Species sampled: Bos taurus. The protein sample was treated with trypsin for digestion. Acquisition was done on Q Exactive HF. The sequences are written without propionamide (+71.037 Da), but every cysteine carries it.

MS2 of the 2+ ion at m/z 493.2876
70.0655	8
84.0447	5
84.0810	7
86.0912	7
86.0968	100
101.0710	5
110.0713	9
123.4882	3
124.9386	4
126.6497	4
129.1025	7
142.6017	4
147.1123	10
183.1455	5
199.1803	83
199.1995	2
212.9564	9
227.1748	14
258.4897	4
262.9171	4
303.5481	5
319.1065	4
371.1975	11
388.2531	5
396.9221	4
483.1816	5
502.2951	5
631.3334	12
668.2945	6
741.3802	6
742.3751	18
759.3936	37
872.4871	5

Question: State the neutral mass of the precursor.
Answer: Mass (neutral) 984.561 Da, computed as (m/z − 1.00728) × 2.

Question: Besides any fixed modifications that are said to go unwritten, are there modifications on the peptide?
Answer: No, none.

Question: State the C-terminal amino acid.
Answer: Lysine [K].

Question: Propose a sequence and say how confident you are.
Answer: LIQENQLK - near certain, 99%

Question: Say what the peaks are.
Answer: {"y1": 147.1123, "y3": 388.2531, "y4": 502.2951, "y5": 631.3334, "y6": 759.3936, "y7": 872.4871, "b2": 227.1748, "y1-H2O": 129.1025, "y6-H2O": 741.3802, "y6-NH3": 742.3751, "y6-H2O^2": 371.1975, "a2": 199.1803, "imm(E-H2O)": 84.0447, "imm(K-NH3)": 84.0810, "imm(L/I)": 86.0968, "imm(Q)": 101.0710}

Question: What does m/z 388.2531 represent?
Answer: m/z 388.2531 is due to y3, that is, the last 3 residues (QLK), charge 1+.

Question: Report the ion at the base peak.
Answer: The peak at m/z 86.0968 belongs to imm(L/I), i.e. the immonium ion of leucine or isoleucine.

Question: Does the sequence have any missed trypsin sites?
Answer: No missed cleavages.